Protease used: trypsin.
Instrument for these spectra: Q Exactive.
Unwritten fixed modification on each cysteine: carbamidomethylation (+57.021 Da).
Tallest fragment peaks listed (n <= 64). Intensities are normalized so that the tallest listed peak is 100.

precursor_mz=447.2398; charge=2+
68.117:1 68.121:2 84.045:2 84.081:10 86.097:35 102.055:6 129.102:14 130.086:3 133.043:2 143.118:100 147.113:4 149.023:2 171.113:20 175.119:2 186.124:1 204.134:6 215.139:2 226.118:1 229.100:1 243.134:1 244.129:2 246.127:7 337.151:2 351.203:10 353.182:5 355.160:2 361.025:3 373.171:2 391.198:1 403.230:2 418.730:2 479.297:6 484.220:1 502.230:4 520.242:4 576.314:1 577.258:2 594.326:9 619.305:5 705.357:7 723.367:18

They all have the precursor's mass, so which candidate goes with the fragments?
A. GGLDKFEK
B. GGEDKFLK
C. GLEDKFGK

C, which is GLEDKFGK. Tally of matched b and y ions: 2 for A, 2 for B and 8 for C.

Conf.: 99%
Ion assignments: 147.113 is y1, 204.134 is y2, 351.203 is y3, 479.297 is y4, 594.326 is y5, 723.367 is y6, 418.730 is y7^2+, 171.113 is b2, 129.102 is y1-18, 130.086 is y1-17, 186.124 is y2-18, 576.314 is y5-18, 705.357 is y6-18, 353.182 is y6-18^2+, 143.118 is a2, 215.139 is internal-LE-28, 243.134 is internal-LE, 244.129 is internal-DK, 355.160 is internal-EDK-18, 373.171 is internal-EDK, 391.198 is internal-DKF, 520.242 is internal-EDKF, 84.045 is immonium E-18, 84.081 is immonium K-17, 86.097 is immonium L/I, 102.055 is immonium E